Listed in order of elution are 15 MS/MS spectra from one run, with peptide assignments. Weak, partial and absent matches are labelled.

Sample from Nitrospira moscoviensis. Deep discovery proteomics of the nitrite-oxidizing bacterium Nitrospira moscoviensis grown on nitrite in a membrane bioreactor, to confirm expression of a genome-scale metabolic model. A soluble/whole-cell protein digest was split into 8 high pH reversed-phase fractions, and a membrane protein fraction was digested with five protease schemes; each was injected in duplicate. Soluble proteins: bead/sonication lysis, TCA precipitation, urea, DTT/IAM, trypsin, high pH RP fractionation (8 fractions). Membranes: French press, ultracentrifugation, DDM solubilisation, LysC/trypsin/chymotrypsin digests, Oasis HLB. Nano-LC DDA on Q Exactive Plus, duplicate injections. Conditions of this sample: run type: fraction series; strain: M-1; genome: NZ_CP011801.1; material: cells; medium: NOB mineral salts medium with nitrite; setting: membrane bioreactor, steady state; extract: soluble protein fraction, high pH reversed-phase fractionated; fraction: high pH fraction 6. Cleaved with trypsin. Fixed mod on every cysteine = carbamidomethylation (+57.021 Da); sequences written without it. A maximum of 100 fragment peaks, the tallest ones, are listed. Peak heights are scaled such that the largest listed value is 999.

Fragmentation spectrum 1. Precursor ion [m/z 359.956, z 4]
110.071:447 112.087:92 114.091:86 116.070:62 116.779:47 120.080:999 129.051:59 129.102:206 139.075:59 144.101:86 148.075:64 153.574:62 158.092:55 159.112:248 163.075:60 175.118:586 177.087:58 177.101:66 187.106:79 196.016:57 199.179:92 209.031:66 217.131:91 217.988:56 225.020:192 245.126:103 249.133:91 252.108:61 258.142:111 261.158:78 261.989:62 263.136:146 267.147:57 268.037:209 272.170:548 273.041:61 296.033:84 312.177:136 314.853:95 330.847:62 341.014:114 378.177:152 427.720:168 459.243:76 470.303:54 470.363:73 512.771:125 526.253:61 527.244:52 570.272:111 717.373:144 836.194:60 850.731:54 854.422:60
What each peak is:
110.071 H immonium
112.087 R-NH3 immonium
158.092 y1-NH3
175.118 y1
199.179 a2
258.142 int SVA
427.720 y6++
512.771 y8++
717.373 y5
854.422 y6
Potential peptides:
1. ILSVAVHNHYKR (prob. 90%)
Matched intensity: 26%
Cleavages seen: 4 of 11

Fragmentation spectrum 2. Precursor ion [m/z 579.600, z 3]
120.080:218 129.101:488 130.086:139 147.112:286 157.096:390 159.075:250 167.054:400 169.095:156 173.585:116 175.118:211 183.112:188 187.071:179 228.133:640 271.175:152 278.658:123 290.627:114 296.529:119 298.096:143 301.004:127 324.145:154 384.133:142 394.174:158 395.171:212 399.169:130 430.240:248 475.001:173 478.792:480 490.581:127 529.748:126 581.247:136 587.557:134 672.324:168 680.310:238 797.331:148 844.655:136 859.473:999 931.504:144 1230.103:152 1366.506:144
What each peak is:
120.080 F immonium
129.101 y1-H2O
130.086 y1-NH3
147.112 y1
159.075 a2
187.071 b2
394.174 y3
395.171 b4
399.169 y6++
581.247 b5
672.324 b11++
680.310 b6
797.331 y6
Potential peptides:
1. DAAHWVIFHEHCSK (prob. 99%)
Matched intensity: 31%
Cleavages seen: 7 of 13

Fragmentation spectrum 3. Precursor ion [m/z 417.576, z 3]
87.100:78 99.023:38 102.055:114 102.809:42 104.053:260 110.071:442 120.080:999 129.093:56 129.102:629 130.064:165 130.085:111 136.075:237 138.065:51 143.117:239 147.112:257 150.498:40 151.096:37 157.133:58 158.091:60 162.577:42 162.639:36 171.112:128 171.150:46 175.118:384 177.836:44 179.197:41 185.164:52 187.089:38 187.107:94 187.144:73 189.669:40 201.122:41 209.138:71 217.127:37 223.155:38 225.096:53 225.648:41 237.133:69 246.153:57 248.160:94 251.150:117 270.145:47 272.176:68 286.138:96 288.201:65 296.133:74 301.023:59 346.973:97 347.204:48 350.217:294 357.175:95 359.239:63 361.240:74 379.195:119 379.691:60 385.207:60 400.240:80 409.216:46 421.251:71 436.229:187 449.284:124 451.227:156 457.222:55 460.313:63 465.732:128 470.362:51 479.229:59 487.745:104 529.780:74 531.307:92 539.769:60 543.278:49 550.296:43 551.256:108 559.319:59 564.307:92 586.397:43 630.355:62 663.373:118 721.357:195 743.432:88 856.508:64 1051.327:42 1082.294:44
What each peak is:
102.055 E immonium
110.071 H immonium
143.117 a2
158.091 y1-NH3
171.112 b2
175.118 y1
246.153 y2
359.239 y3
559.319 y5
630.355 y6
743.432 y7
856.508 y8
Potential peptides:
1. VASHLLAEALAR (prob. 99%)
Matched intensity: 19%
Cleavages seen: 8 of 11

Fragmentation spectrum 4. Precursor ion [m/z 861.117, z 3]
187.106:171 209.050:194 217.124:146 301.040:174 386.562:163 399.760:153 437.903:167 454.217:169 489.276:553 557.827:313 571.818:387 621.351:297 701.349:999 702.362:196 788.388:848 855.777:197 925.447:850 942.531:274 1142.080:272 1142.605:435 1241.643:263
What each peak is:
187.106 int VS
454.217 y8-H2O++
489.276 y4
571.818 b10++
621.351 b11++
701.349 y6
788.388 y7
925.447 y8
Potential peptides:
1. NGKPFRIDTIVVSTQHSPDVTNR (prob. 90%)
Matched intensity: 59%
Cleavages seen: 6 of 22

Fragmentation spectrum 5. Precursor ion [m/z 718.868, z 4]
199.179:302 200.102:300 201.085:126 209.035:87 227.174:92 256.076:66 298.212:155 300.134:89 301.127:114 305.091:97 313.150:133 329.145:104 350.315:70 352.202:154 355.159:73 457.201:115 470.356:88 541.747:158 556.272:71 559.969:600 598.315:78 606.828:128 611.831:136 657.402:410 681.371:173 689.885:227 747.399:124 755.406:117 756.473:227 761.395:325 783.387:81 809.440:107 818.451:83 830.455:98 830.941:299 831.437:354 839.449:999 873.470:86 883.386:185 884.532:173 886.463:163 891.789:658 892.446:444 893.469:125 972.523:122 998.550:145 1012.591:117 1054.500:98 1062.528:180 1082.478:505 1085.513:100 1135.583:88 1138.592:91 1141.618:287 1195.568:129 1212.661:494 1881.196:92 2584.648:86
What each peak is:
200.102 b2
300.134 int PAM
352.202 y6++
355.159 int PEQ
541.747 b10++
559.969 y15+++
681.371 y12-NH3++
689.885 y12++
755.406 y13++
830.941 y15-NH3++
831.437 y15-NH3++ isotope
839.449 y15++
891.789 y24+++
1082.478 b10
1195.568 b11
Potential peptides:
1. AQGGERPEQEIPAMPVRPPEFGRPAR (prob. 60%)

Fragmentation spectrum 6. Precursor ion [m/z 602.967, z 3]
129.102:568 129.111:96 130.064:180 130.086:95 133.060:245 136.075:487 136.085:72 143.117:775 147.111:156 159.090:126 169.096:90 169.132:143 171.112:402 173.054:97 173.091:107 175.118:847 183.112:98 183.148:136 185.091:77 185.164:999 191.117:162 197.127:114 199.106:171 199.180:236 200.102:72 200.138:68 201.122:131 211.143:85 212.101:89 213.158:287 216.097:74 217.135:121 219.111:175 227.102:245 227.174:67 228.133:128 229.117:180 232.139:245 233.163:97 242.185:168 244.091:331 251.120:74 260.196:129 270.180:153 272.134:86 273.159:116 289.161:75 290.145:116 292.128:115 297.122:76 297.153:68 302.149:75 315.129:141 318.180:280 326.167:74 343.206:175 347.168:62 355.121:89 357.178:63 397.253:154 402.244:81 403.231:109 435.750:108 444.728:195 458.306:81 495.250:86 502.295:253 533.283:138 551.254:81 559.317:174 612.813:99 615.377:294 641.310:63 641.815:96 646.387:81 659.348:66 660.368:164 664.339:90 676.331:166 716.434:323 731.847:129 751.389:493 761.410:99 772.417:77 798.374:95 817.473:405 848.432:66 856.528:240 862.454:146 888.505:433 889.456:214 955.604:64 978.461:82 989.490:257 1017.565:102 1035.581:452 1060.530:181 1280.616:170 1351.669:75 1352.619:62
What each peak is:
136.075 Y immonium
175.118 y1
185.164 a2
213.158 b2
272.134 y2-NH3
289.161 y2
292.128 int AGY
315.129 int DQA
357.178 int LDQ
402.244 y3
444.728 y7++
495.250 y8++
533.283 y4
676.331 y12++
731.847 y13-NH3++
751.389 y6
989.490 y8
1060.530 y9
1280.616 y11
Potential peptides:
1. VLDQAGYATHFAMLNR (prob. 99%)
Matched intensity: 28%
Cleavages seen: 11 of 15
Further peaks fit a co-eluting peptide: AVFATTLVIDR [z=2] - b2 171.112, y2 290.145, b3 318.180, y3 403.231, y4 502.295, y5 615.377, y7 817.473, y9 1035.581

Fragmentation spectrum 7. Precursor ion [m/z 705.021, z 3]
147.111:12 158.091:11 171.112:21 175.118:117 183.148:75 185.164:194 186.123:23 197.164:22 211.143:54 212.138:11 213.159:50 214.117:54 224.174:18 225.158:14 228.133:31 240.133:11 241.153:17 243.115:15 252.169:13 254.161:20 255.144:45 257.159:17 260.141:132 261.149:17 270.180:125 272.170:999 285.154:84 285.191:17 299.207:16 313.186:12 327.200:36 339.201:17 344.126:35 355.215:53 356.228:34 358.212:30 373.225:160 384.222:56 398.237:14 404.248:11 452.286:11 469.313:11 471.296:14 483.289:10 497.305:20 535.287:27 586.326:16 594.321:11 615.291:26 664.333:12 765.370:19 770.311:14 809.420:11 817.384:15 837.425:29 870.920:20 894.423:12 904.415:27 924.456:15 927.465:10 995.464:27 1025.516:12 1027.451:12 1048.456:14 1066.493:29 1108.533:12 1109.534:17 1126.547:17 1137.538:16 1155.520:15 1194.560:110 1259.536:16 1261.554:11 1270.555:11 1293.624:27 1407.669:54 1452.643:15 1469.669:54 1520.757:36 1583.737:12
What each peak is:
158.091 y1-NH3
175.118 y1
183.148 int LP-CO
211.143 int LP
243.115 b2-NH3
254.161 y2-H2O
255.144 y2-NH3
260.141 b2
272.170 y2
344.126 int PMD
355.215 b3-H2O
358.212 int PIF
373.225 b3
471.296 int LPIF
615.291 y5
817.384 y7
870.920 y15++
904.415 y8
927.465 y16++
1155.520 y10
1270.555 y11
Potential peptides:
1. MKLPIFLDNHSTTPMDPR (prob. 99%)
Matched intensity: 53%
Cleavages seen: 9 of 17

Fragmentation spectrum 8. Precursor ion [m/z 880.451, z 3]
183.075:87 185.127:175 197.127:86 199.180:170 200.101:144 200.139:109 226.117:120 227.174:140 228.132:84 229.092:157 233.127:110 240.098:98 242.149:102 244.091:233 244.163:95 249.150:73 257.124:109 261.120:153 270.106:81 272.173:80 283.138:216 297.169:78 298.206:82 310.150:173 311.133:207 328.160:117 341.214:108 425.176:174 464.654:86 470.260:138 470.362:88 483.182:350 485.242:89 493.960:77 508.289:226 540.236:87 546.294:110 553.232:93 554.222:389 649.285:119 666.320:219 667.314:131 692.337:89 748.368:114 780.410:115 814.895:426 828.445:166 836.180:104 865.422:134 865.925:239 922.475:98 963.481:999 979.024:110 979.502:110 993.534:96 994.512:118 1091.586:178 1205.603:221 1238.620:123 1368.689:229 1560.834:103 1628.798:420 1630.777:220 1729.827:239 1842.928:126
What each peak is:
183.075 b2-NH3
185.127 int AL
199.180 int LL-CO
200.101 b2
227.174 int LL
233.127 int PY-CO
240.098 b3-NH3
242.149 int GAL
244.091 int GAD
257.124 b3
261.120 int PY
310.150 b4-H2O
311.133 b4-NH3
328.160 b4
425.176 b5-H2O
483.182 b6-NH3
508.289 y4
546.294 y9++
553.232 b7-H2O
554.222 b7-NH3
666.320 b8-H2O
667.314 b8-NH3
748.368 y6-NH3
814.895 y13++
865.422 y14++
865.925 y14++ isotope
963.481 y8
993.534 b11-H2O
994.512 b11-NH3
1091.586 y9
1205.603 y10
1368.689 y11
1628.798 y13
1729.827 y14
1842.928 y15
Potential peptides:
1. QAGADGALLITPYYNKPTQEGLYR (prob. 90%)
Matched intensity: 69%
Cleavages seen: 11 of 23

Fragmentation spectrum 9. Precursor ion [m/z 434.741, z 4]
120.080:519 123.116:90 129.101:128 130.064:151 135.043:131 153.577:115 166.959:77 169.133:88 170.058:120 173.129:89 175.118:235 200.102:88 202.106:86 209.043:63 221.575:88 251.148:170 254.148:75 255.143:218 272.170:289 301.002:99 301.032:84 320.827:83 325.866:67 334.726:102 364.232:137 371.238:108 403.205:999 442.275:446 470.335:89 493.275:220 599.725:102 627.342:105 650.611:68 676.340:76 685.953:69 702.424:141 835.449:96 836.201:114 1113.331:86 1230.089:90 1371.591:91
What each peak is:
120.080 F immonium
175.118 y1
251.148 b2
255.143 y2-NH3
272.170 y2
364.232 b3
371.238 y3
442.275 y4
493.275 b4
702.424 y6
Potential peptides:
1. LHLEVGDAAQFIAVPR (prob. 99%)
Matched intensity: 39%
Cleavages seen: 8 of 15

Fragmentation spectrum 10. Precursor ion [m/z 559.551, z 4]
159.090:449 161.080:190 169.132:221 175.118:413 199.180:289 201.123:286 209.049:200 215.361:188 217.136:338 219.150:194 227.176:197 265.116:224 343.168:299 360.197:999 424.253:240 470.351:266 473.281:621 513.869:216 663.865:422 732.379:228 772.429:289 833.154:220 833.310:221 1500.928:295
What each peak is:
159.090 W immonium
175.118 y1
199.180 int LI-CO
201.123 int LS
227.176 int LI
265.116 a2
343.168 y4-NH3
360.197 y4
473.281 y5
663.865 y12++
732.379 b12++
Potential peptides:
1. YEDKIFLSDRPVWLIGAGR (prob. 90%)
Matched intensity: 59%
Cleavages seen: 5 of 18

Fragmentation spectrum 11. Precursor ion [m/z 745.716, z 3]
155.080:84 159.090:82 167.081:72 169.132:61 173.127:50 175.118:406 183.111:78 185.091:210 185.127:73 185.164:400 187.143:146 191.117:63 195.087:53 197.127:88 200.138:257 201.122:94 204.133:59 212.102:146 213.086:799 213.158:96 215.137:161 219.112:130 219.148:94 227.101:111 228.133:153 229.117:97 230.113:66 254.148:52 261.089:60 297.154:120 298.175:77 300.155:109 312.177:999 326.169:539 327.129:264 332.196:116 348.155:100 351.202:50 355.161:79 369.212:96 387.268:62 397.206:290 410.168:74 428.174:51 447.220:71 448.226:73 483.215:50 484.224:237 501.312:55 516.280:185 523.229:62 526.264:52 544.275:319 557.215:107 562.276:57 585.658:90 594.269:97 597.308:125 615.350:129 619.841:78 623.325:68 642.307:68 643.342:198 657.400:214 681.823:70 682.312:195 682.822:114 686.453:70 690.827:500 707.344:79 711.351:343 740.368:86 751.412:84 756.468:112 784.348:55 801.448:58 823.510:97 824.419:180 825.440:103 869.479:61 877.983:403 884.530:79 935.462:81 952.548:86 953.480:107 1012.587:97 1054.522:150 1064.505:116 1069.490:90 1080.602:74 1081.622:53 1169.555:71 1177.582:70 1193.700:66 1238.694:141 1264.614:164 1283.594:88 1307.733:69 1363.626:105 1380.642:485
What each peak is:
175.118 y1
185.164 a2
213.158 b2
300.155 int DLA
312.177 y2
326.169 int PDL
327.129 int PND
332.196 int LAF
397.206 int PDLA
428.174 int PNDT
447.220 int DLAF
484.224 y4
544.275 int PDLAF
557.215 int PNDTE
597.308 y5
642.307 y11++
643.342 int PDLAFV
681.823 y12-H2O++
682.312 y12-NH3++
690.827 y12++
711.351 y6
740.368 y13++
935.462 y8-H2O
952.548 b9
953.480 y8
1054.522 y9
1169.555 y10
1283.594 y11
1363.626 y12-NH3
1380.642 y12
Potential peptides:
1. LVPDLAFVPNDTELNLGDHR (prob. 99%)
Matched intensity: 47%
Cleavages seen: 12 of 19
Further peaks fit a co-eluting peptide: NLSIEDLLATCSR [z=2] - b2 228.133, y4 523.229, y6 707.344, y9 1064.505, y10 1177.582, y11 1264.614

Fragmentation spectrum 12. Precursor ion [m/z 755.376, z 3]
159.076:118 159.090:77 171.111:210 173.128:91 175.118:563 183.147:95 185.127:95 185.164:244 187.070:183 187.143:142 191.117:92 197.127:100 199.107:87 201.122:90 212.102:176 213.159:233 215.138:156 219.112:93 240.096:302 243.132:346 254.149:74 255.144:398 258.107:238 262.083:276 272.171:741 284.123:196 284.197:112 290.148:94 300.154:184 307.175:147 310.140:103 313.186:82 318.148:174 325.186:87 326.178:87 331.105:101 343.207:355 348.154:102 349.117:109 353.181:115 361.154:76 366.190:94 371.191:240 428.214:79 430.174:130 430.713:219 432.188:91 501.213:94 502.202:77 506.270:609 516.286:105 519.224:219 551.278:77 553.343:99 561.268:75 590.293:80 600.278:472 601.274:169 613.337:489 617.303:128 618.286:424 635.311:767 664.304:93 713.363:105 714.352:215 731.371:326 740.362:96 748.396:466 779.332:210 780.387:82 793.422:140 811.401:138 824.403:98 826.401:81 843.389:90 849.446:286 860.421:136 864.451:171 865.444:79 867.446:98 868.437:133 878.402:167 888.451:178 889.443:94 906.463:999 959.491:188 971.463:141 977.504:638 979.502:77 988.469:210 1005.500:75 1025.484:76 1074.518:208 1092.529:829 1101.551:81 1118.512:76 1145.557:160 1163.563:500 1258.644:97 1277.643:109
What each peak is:
159.076 int GT
171.111 b2
175.118 y1
185.127 int LA
185.164 int VI-CO
187.070 int AD
187.143 int TI-CO
197.127 int TI-H2O
213.159 int VI
215.138 int TI
240.096 int EQ-H2O
243.132 int IE
254.149 b3-CH4SO
255.144 y2-NH3
258.107 int EQ
262.083 int M[+15.9949]N
272.171 y2
290.148 a3
300.154 int LAD
313.186 int QLA
318.148 b3
326.178 y3-NH3
331.105 int M[+15.9949]NS-H2O
343.207 y3
349.117 int M[+15.9949]NS
353.181 int IEQ-H2O
361.154 int VM[+15.9949]N
366.190 y6-NH3++
371.191 int IEQ
428.214 int QLAD
432.188 b4
501.213 b5-H2O
502.202 b5-NH3
506.270 y4
519.224 b5
590.293 a6
600.278 b6-H2O
617.303 y5-H2O
618.286 b6
635.311 y5
713.363 b7-H2O
714.352 b7-NH3
731.371 b7
748.396 y6
843.389 b8-NH3
849.446 y7
860.421 b8
864.451 y16-H2O++
888.451 y8-H2O
889.443 y8-NH3
906.463 y8
959.491 y9-H2O
977.504 y9
988.469 b9
1074.518 y10-H2O
1092.529 y10
1101.551 b10
1145.557 y11-H2O
1163.563 y11
1258.644 y12-H2O
Potential peptides:
1. AVM[+15.9949]NSVIEQLADAGTIEYAPR (prob. 99%)
Matched intensity: 76%
Cleavages seen: 19 of 20

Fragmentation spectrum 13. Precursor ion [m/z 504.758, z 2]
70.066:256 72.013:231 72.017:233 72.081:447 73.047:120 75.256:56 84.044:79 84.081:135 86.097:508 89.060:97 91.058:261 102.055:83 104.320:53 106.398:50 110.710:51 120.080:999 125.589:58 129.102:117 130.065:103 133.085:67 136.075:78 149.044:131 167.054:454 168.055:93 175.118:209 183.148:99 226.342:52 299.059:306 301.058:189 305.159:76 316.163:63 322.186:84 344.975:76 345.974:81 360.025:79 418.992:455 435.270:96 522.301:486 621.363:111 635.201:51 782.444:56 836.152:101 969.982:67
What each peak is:
72.081 V immonium
84.044 a1
86.097 L/I immonium
102.055 E immonium
120.080 F immonium
175.118 y1
305.159 y2-NH3
322.186 y2
435.270 y3
522.301 y4
621.363 y5
Potential peptides:
1. [-17.0265]-QEFVSLFR (prob. 99%)
Matched intensity: 42%
Cleavages seen: 5 of 7

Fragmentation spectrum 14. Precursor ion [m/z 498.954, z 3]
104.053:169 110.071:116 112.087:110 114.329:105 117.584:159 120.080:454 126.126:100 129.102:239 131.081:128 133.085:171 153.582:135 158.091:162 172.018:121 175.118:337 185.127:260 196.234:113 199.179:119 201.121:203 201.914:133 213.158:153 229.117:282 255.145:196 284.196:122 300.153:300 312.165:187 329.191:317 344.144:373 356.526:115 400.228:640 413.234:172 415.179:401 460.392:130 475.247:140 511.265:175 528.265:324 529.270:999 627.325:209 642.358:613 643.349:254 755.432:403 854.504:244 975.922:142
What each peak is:
112.087 R-NH3 immonium
158.091 y1-NH3
175.118 y1
185.127 int LA
201.121 a2
213.158 int IV
229.117 b2
255.145 y2-NH3
284.196 int AIV
300.153 int DLA
312.165 y3-NH3
329.191 y3
344.144 b3
400.228 y4
413.234 int DLAI
415.179 int DDLA
511.265 y5-H2O
528.265 b5
529.270 y5
642.358 y6
755.432 y7
854.504 y8
Potential peptides:
1. LDDLAIVLIEAGPR (prob. 99%)
Matched intensity: 68%
Cleavages seen: 10 of 13

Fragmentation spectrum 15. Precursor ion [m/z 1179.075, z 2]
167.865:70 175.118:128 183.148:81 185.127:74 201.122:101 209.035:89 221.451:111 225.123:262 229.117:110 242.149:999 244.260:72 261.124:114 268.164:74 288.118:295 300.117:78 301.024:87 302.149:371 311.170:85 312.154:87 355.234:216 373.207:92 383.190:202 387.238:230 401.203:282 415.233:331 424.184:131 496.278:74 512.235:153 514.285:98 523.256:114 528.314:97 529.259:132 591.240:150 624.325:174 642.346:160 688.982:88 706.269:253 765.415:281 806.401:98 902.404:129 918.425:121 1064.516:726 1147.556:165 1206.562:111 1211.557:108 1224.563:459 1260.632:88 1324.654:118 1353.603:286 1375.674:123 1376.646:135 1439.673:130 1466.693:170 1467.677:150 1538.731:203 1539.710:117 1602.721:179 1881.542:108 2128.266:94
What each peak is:
225.123 b2-NH3
242.149 b2
288.118 int SEA
300.117 int PSD
355.234 b3
401.203 int ISEA
591.240 int PSDYQ
624.325 b6-H2O
642.346 b6
706.269 int PSDYQD
765.415 y6
1064.516 y9
1147.556 y10-CH4SO
1211.557 y10
1324.654 y11
1375.674 y12-CH4SO
1439.673 y12
1538.731 y13-CH4SO
1602.721 y13
Potential peptides:
1. IQISEALYDIM[+15.9949]PSDYQDLVK (prob. 90%)
Matched intensity: 47%
Cleavages seen: 9 of 19